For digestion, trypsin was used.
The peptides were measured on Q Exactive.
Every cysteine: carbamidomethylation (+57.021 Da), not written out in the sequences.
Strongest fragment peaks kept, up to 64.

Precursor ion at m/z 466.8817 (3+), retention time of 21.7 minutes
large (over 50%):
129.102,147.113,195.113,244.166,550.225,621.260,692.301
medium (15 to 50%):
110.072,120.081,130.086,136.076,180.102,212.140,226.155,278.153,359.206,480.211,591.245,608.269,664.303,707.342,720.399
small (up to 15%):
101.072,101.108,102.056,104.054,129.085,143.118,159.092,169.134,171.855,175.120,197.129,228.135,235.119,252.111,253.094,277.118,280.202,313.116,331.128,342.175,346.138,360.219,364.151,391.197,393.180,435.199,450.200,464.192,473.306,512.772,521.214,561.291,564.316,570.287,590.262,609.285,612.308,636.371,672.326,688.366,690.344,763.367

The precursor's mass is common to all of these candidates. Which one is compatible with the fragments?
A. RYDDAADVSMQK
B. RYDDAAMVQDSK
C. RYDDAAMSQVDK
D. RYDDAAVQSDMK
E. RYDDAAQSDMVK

It's D: RYDDAAVQSDMK.

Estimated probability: 99%
Annotated peaks: 101.072 is imm Q; 101.108 is imm K; 104.054 is imm M; 129.102 is y1-H2O; 130.086 is y1-NH3; 136.076 is imm Y; 147.113 is y1; 278.153 is y2; 393.180 is y3; 435.199 is b3; 480.211 is y4; 550.225 is b4; 590.262 is y5-H2O; 591.245 is y5-NH3; 608.269 is y5; 621.260 is b5; 664.303 is a6; 692.301 is b6; 707.342 is y6